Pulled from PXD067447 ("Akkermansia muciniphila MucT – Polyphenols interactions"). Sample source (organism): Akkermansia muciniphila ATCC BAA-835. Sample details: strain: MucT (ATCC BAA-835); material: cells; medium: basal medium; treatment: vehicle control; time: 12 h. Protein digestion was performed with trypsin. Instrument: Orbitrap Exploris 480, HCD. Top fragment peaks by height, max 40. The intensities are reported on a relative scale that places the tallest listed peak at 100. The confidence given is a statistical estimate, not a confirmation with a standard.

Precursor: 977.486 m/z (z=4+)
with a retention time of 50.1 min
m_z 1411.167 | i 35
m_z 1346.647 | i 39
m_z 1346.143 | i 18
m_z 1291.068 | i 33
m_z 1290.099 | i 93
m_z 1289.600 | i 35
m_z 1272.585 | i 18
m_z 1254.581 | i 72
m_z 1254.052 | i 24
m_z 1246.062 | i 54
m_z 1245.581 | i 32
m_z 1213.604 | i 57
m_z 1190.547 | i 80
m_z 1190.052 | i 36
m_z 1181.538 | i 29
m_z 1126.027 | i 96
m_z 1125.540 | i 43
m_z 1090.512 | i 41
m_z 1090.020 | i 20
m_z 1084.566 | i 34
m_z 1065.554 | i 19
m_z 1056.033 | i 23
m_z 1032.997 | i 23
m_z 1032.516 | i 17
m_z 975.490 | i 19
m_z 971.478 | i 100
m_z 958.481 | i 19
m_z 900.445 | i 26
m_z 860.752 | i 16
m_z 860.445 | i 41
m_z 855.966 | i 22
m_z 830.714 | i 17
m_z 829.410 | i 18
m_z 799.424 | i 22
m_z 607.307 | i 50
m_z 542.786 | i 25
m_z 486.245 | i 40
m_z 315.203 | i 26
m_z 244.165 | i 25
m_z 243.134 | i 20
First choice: RLQSGEMGVKGALQAAIDESSIN(-17.03)STFDELSDM(+15.99)VIAPK (0.35) / something else (0.65)
Neutral mass: 3905.915 Da
Interpreted peaks: b24++ (1213.604), y27++ (1411.167), y3 (315.203), y2 (244.165), b21-H2O++ (1056.033), b16++ (799.424), b17++ (855.966), b9 (958.481)